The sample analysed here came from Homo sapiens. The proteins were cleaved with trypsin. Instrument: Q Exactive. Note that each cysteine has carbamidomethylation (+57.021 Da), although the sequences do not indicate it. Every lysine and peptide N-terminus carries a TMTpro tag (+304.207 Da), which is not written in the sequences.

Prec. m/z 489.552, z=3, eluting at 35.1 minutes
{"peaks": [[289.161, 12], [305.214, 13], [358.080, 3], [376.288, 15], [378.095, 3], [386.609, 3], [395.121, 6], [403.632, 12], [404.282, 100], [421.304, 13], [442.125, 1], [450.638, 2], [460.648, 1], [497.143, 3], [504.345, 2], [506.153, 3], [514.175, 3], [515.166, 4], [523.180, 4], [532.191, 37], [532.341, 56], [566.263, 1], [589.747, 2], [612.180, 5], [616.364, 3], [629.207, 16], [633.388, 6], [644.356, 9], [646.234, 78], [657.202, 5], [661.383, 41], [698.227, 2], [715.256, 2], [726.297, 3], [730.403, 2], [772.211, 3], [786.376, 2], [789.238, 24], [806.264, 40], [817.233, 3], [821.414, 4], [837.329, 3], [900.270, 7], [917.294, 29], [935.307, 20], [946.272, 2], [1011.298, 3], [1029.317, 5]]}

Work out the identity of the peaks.
289.161 is y2; 532.191 is y3; 646.234 is y4; 806.264 is y5; 403.632 is y5 2+; 935.307 is y6; 404.282 is b1; 532.341 is b2; 661.383 is b3; 821.414 is b4; 515.166 is y3-NH3; 629.207 is y4-NH3; 789.238 is y5-NH3; 395.121 is y5-NH3 2+; 917.294 is y6-H2O; 523.180 is y7-H2O 2+; 644.356 is b3-NH3; 376.288 is a1; 504.345 is a2; 633.388 is a3; 358.080 is int(NY(ph)); 305.214 is cleaved tag

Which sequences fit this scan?
VQECNY(ph)NR
Confidence in the match: 0.99
Other contenders: none in contention

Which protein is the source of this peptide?
Plakophilin-4 (PKP4, Q99569), residues 489 to 496.

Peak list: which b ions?
b1, b2, b3 and b4.